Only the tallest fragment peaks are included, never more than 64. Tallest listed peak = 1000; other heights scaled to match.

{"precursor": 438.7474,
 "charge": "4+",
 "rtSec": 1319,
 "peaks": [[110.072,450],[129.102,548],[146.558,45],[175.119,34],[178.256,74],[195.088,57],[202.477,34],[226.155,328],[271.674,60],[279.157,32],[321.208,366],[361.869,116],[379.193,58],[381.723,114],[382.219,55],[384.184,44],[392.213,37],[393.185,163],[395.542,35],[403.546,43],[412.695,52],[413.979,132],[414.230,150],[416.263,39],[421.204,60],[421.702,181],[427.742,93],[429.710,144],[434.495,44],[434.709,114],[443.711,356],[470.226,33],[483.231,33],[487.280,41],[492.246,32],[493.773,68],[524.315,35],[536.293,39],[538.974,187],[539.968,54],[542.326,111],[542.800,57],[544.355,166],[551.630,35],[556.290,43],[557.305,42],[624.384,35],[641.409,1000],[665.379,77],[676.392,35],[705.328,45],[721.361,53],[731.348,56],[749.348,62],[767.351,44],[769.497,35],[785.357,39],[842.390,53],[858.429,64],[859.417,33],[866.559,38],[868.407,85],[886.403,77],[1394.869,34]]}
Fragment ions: {"y4": 416.263, "y5": 544.355, "y6": 641.409, "y6²⁺": 321.208, "y7": 769.497, "y8": 866.559, "y15³⁺": 538.974, "b2": 195.088, "b7": 785.357, "b7²⁺": 393.185, "b8": 886.403, "b8²⁺": 443.711, "b9²⁺": 492.246, "b10²⁺": 556.290, "b11³⁺": 403.546, "y6-NH3": 624.384, "b7-H2O": 767.351, "b7-H2O²⁺": 384.184, "b8-H2O": 868.407, "b8-H2O²⁺": 434.709, "b9-H2O²⁺": 483.231, "parent-NH3⁴⁺": 434.495, "int(PK)": 226.155, "Imm-H": 110.072}
Putative peptide: HGFREGTTPKPKRAAV
Est. probability: 99%
Mods: none | Chemical formula: C77H126N26O21 | Calculated monoisotopic mass: 1750.9591 Da | Bonds covered: 8 of 15 | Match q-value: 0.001 | Protein: Large ribosomal subunit protein eL37 (RPL37, P61927) | Position in protein: 76-91 | Species: Homo sapiens | Order taken from the database: F3-T7, R13-V16

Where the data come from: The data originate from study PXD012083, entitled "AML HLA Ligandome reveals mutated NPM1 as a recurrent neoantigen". Sample origin: Homo sapiens. Recorded for this sample: clinical group: acute myeloid leukemia; extract: HLA-bound peptides (immunoprecipitation). Proteolytic digestion was not part of the sample preparation. Note that fragmentation was by HCD.